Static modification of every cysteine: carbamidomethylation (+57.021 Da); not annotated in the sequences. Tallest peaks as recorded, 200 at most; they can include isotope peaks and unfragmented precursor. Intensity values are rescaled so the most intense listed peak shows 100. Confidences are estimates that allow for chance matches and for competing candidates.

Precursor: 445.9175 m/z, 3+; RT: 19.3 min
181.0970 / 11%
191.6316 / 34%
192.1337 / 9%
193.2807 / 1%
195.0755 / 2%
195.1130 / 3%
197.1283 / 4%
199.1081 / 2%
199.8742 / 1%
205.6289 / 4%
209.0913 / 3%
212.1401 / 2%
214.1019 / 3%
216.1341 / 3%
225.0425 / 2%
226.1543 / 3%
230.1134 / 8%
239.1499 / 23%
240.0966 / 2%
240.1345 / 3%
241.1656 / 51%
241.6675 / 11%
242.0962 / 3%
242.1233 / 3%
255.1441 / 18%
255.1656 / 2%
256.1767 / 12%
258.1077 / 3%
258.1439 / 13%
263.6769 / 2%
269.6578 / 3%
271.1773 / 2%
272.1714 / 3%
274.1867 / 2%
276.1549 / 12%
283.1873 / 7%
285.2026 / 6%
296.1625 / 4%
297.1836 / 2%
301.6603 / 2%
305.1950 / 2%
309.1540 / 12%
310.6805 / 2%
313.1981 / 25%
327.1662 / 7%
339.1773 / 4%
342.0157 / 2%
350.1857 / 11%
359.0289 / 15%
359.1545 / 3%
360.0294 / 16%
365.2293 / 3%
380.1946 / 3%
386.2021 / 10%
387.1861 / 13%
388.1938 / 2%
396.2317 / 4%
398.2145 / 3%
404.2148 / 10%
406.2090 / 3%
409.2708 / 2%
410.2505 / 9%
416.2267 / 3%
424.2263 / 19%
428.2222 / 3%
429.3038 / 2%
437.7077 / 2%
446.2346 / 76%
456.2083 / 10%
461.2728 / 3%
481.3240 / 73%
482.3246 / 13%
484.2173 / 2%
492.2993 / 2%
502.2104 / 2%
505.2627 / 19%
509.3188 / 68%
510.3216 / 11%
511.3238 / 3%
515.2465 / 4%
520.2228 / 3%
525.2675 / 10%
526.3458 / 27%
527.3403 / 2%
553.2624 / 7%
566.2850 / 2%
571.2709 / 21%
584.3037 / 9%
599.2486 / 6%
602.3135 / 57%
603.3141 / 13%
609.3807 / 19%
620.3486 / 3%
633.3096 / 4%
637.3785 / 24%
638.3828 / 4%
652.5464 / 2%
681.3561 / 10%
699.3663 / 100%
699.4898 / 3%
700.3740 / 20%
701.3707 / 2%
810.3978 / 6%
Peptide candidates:
1) VRGPVQPPTQEK	0.99
Chemical formula: C58H98N18O18
Calculated monoisotopic mass: 1334.7306 Da
Precursor mass error: +0.0 ppm
Bond coverage: 9 of 11
Source protein: Uncharacterized protein (LMXM_19_0520, E9AS04)
Location: 334-345
Organism: Leishmania mexicana
Ions assigned:
* 181.0970 = int(PT-H2O)
* 195.1130 = int(PP)
* 197.1283 = int(PV)
* 199.1081 = int(PT)
* 205.6289 = b4^2
* 230.1134 = int(TQ)
* 239.1499 = b2-NH3
* 240.0966 = int(QE-H2O)
* 255.1656 = b5^2
* 256.1767 = b2
* 258.1077 = int(QE)
* 258.1439 = y2-H2O
* 276.1549 = y2
* 285.2026 = a3
* 296.1625 = int(PPT)
* 301.6603 = y5^2
* 309.1540 = int(PTQ-H2O)
* 310.6805 = b6-NH3^2
* 313.1981 = b3
* 327.1662 = int(PTQ)
* 350.1857 = y6^2
* 359.1545 = int(TQE)
* 386.2021 = y3-H2O
* 387.1861 = y3-NH3
* 404.2148 = y3
* 410.2505 = b4
* 456.2083 = int(PTQE)
* 481.3240 = a5
* 482.3246 = a5+i
* 505.2627 = y4
* 509.3188 = b5
* 510.3216 = b5+i
* 511.3238 = b5+2i
* 553.2624 = int(PPTQE)
* 584.3037 = y5-H2O
* 602.3135 = y5
* 603.3141 = y5+i
* 609.3807 = a6
* 620.3486 = b6-NH3
* 637.3785 = b6
* 638.3828 = b6+i
* 681.3561 = y6-H2O
* 699.3663 = y6
* 700.3740 = y6+i
* 810.3978 = y7-NH3

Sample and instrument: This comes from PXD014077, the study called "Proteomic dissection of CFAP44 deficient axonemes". Material from Leishmania mexicana MHOM/GT/2001/U1103 was analysed. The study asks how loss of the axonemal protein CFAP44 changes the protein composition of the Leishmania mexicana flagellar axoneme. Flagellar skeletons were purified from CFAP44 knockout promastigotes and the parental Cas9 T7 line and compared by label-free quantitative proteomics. The sample: strain: MHOM/GT/2001/U1103 Cas9 T7; material: flagellar skeletons (axonemes) of promastigotes; genotype: parental (Cas9 T7); extract: detergent- and salt-insoluble flagellar skeleton fraction. The proteins were cleaved with trypsin. Spectra were recorded on Q Exactive using HCD fragmentation.